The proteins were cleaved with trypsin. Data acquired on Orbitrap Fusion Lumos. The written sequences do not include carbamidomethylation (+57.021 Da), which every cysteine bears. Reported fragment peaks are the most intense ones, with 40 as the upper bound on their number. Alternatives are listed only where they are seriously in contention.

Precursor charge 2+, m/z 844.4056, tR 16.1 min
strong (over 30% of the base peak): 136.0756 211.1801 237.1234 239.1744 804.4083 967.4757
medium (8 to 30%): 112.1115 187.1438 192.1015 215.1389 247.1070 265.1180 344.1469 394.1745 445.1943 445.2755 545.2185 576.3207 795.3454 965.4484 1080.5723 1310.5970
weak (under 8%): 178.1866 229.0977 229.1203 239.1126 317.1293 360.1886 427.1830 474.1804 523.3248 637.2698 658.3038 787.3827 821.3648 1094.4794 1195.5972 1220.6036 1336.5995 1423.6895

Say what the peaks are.
y4	445.28
y5	576.32
y7	804.41
y8	967.48
y9	1080.57
y10	1195.60
y11	1310.60
y12	1423.69
b2	265.12
y7-17	787.38
b2-18	247.11
b3-18	360.19
b9-18	1094.48
a2	237.12
internal TL-28	187.14
internal TL	215.14
internal LD	229.12
internal MNA	317.13
internal LDD	344.15
internal TLDD	445.19
internal PMMN	474.18
internal PMMNA	545.22
internal PMMNAL	658.30
imm(Y)	136.08

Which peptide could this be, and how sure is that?
YTLDDLYPMMNALK
Reliability: near certain

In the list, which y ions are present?
y4, y5, y7, y8, y9, y10, y11 and y12.